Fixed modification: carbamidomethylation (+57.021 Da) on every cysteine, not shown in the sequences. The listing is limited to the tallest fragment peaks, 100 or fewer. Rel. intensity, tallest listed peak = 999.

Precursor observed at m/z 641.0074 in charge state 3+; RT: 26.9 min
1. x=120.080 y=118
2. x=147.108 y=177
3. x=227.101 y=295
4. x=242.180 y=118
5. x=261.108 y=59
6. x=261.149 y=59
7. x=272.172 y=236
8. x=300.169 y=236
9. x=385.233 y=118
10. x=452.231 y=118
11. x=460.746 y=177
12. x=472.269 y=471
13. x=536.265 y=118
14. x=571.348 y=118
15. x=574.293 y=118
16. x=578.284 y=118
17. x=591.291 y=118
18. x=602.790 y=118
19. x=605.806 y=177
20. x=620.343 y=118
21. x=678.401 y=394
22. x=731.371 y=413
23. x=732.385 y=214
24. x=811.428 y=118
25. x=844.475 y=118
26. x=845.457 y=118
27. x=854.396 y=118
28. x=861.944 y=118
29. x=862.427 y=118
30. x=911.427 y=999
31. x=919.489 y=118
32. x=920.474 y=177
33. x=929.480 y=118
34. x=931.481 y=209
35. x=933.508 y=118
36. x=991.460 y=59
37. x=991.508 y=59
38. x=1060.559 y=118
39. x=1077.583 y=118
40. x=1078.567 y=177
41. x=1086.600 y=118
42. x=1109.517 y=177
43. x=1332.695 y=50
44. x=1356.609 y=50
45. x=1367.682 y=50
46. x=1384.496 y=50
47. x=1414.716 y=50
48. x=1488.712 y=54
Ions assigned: [(120.080, "imm F"), (472.269, "y4"), (571.348, "y5"), (620.343, "b6"), (731.371, "y6"), (844.475, "y7"), (919.489, "b9"), (931.481, "y8")]
Call: KGSVFTIDAASLCVPEVK [good, 90%]
Formula: C85H141N21O27S; Calculated mass: 1920.0026 Da; Precursor error: -1.2 ppm; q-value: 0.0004; Neutral mass: 1920.000 Da; Stretches of unproven order: K1-T6, I7-A9, P15-K18

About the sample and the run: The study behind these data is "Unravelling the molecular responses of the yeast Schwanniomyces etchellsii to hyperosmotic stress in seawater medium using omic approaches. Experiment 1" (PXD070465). Recorded for this sample: organism: Schwanniomyces etchellsii; strain: CECT 11406; material: yeast cells. For digestion, trypsin was used. Analysis was carried out on TripleTOF 6600+.